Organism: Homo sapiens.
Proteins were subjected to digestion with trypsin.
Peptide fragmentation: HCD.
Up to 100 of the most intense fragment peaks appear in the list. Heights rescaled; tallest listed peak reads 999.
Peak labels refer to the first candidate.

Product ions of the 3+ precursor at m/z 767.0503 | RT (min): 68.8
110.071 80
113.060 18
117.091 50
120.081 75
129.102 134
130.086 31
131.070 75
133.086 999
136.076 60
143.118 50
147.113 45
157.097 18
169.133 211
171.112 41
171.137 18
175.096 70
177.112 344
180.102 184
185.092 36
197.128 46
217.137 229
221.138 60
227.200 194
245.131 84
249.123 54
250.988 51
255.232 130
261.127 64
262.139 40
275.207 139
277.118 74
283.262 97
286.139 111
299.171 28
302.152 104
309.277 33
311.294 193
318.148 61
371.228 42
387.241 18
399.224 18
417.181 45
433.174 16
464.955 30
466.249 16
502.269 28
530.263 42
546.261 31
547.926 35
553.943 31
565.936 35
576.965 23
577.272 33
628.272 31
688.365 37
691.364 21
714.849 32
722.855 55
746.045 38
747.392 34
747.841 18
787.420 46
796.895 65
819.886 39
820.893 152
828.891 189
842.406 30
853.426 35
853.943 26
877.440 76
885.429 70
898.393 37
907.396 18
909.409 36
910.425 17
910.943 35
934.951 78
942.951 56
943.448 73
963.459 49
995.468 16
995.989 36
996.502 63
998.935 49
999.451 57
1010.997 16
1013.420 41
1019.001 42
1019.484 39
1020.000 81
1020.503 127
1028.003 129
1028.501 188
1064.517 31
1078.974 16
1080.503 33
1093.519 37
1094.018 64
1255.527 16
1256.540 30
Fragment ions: 217.137 (a2+), 828.891 (y15++), 1028.501 (y19++ 13C), 275.207 (y2+), 129.102 (y1-H2O+), 1028.003 (y19++), 286.139 (internal-GLD), 302.152 (b3+), 245.131 (b2+), 110.071 (H immonium), 120.081 (F immonium), 943.448 (y17++ 13C), 885.429 (y16++), 796.895 (y15-CH4SO++), 1094.018 (y20++ 13C), 942.951 (y17++), 722.855 (y13++), 147.113 (y1+), 417.181 (internal-MGLD), 530.263 (b5+), 1019.001 (y19-H2O++), 819.886 (y15-H2O++), 1019.484 (y19-NH3++), 1093.519 (y20++), 910.943 (y17-CH4SO++), 1080.503 (y9+), 577.272 (internal-PDGGHL), 130.086 (y1-NH3+), 842.406 (y7+), 502.269 (a5+), 399.224 (internal-GLDL)
Peptide: IMGLDLPDGGHLTHGFM[Oxidation]TDKK (prob. 80%); else IM[Oxidation]GLDLPDGGHLTHGFMTDKK (prob. 5%)